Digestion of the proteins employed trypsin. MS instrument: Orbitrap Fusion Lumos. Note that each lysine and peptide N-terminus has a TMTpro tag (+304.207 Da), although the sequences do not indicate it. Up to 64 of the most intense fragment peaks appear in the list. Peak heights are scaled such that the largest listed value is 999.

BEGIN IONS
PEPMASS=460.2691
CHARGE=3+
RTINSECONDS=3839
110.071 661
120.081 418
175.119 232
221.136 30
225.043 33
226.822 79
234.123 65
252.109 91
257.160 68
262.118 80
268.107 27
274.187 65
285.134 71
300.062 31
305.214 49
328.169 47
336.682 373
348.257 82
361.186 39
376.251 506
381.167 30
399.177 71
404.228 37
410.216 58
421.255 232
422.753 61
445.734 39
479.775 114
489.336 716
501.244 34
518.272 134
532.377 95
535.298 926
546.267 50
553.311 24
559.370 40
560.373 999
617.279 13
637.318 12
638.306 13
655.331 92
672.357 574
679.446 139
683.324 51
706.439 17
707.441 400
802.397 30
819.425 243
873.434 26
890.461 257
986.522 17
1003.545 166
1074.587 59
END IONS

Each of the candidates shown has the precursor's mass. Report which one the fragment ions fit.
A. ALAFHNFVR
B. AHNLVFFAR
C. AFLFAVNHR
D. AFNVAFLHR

A, i.e. ALAFHNFVR. Looking at matched b and y ions, we get 18 for A, 4 for B, 3 for C and 3 for D.

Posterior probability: 99%
Annotated peaks:
  110.071 imm(H)
  120.081 imm(F)
  175.119 y1
  234.123 internal NF-CO
  252.109 internal HN
  257.160 y2-NH3
  262.118 internal NF
  274.187 y2
  285.134 internal FH
  305.214 intact tag
  328.169 y5-NH3++
  336.682 y5++
  348.257 a1
  361.186 internal NFV
  376.251 b1
  399.177 internal FHN
  404.228 y3-NH3
  410.216 y6++
  421.255 y3
  422.753 b5++
  445.734 y7++
  479.775 b6++
  489.336 b2
  518.272 y4-NH3
  532.377 a3
  535.298 y4
  553.311 b7++
  560.373 b3
  655.331 y5-NH3
  672.357 y5
  679.446 a4
  707.441 b4
  802.397 y6-NH3
  819.425 y6
  873.434 y7-NH3
  890.461 y7
  986.522 y8-NH3
  1003.545 y8